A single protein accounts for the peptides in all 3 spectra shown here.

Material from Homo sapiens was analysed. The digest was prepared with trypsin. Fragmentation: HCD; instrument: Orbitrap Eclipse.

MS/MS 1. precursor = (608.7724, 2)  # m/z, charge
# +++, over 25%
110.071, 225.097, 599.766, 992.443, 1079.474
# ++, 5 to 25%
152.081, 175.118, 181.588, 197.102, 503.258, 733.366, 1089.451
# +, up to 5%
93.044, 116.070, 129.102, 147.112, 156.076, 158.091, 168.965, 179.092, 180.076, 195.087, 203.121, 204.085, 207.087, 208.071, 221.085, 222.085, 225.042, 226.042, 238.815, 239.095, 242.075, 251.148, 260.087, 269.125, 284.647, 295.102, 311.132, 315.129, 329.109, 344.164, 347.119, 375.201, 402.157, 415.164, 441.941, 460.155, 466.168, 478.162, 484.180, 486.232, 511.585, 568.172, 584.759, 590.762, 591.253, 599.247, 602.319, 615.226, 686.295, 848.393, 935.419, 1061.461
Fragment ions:
175.118: y1
375.201: y3
503.258: y4
602.319: y5
733.366: y6
848.393: y7
935.419: y8
992.443: y9
1079.474: y10
225.097: b2
484.180: b5
615.226: b6
158.091: y1-NH3
486.232: y4-NH3
1061.461: y10-H2O
207.087: b2-H2O
466.168: b5-H2O
197.102: a2
599.766: precursor-H2O 2+
242.075: internal GSD-H2O
260.087: internal GSD
347.119: internal SGSD
110.071: imm(H)
Possible peptides:
  HSGSDMVQAER 99%

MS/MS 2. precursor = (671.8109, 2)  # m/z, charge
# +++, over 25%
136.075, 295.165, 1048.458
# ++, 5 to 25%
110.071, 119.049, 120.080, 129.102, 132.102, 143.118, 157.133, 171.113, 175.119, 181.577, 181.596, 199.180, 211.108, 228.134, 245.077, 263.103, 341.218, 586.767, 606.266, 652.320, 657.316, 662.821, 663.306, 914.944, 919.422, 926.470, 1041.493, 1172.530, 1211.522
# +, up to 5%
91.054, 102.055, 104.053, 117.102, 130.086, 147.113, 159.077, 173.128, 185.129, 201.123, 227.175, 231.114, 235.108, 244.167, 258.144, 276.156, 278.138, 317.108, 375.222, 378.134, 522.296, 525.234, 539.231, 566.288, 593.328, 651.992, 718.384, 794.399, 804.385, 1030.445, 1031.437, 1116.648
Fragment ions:
132.102: y1
295.165: y2
539.231: y4
228.134: b2
341.218: b3
657.316: b6
804.385: b7
919.422: b8
1048.458: b9
1211.522: b10
211.108: b2-NH3
1030.445: b9-H2O
1031.437: b9-NH3
173.128: internal LS-CO
201.123: internal LS
235.108: internal DF-CO
245.077: internal DE
263.103: internal DF
317.108: internal SND
102.055: imm(E)
120.080: imm(F)
136.075: imm(Y)
Possible peptides:
  VQLSNDFDEYI 99%

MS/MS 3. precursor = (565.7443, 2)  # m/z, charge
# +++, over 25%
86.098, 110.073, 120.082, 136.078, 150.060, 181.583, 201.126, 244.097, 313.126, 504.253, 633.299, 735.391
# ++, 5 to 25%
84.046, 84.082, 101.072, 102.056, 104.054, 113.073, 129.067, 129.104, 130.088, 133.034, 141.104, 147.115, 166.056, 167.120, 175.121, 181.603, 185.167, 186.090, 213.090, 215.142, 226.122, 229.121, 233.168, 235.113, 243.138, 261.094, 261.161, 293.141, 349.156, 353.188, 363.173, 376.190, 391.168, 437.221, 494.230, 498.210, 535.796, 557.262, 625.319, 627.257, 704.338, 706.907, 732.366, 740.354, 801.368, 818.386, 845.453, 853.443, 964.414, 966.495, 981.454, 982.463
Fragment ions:
150.060: y1
313.126: y2
498.210: y4
627.257: y5
129.067: b2
244.097: b3
391.168: b4
504.253: b5
633.299: b6
704.338: b7
818.386: b8
981.454: b9
964.414: b9-NH3
101.072: a2
363.173: a4
186.090: internal AN
215.142: internal LE-CO
243.138: internal LE
349.156: internal ANY
376.190: internal DFL
84.046: imm(E-H2O)
86.098: imm(L/I)
102.056: imm(E)
104.054: imm(M)
120.082: imm(F)
136.078: imm(Y)
982.463: b9 isotope
Possible peptides:
  AGDFLEANYM 99%

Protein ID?
Complement C3 (C3, P01024).